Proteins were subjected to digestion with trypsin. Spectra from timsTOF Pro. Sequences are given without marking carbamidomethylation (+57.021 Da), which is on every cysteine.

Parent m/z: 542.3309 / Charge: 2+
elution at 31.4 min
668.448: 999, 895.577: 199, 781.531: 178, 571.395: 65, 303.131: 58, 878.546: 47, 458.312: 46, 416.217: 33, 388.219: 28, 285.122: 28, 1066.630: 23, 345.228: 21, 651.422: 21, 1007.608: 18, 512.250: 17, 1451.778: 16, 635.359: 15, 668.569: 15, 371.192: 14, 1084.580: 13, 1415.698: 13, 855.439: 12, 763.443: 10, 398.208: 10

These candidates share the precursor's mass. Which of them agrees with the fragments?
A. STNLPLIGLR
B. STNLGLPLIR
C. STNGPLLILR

Final answer: A, STNLPLIGLR. Ion matches (b and y): 8 for A, 5 for B and 3 for C.

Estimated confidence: almost certain
Fragment ions: 668.448 y6, 895.577 y8, 781.531 y7, 571.395 y5, 303.131 b3, 878.546 y8-17, 458.312 y4, 416.217 b4, 388.219 a4, 285.122 b3-18, 345.228 y3, 651.422 y6-17, 398.208 b4-18